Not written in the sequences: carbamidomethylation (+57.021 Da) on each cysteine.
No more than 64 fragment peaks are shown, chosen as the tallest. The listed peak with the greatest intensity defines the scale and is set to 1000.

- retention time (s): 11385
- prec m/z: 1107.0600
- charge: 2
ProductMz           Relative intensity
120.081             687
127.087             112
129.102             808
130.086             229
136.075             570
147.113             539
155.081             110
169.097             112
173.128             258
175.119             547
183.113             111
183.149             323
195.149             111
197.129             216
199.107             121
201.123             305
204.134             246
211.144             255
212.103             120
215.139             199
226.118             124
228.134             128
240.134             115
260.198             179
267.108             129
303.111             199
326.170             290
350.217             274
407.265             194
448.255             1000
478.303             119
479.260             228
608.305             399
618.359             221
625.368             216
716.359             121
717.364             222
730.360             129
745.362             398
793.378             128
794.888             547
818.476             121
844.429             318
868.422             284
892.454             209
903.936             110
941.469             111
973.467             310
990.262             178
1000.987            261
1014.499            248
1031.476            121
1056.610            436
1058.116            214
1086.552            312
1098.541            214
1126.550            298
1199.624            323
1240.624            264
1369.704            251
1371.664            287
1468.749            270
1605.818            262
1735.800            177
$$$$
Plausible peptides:
1. VLHEEHVELLMEEFAFLK, probability 99%
Mods: none | Calculated mass: 2212.1238 Da | Matched intensity: 51% | Protein: Biliverdin reductase A (BLVRA, P53004) | Precursor neutral mass: 2212.105 Da
Fragment ions: imm. F (120.081) | y(1)-H2O (129.102) | y(1)-NH3 (130.086) | y(1) (147.113) | b(2)-H2O (195.149) | y(2) (260.198) | internal HE (267.108) | b(3) (350.217) | y(3) (407.265) | y(4) (478.303) | b(4) (479.260) | b(5) (608.305) | y(5) (625.368) | a(6) (717.364) | b(12)++ (730.360) | b(6) (745.362) | b(13)++ (794.888) | b(7) (844.429) | b(14)++ (868.422) | b(15)++ (903.936) | b(8) (973.467) | y(16)++ (1000.987) | y(8) (1014.499) | b(9) (1086.552) | precursor-NH3++ (1098.541) | b(10) (1199.624) | y(11) (1369.704) | y(12) (1468.749) | y(13) (1605.818)

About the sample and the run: Taxonomy: Homo sapiens. The digest was prepared with trypsin. Fragmentation = HCD.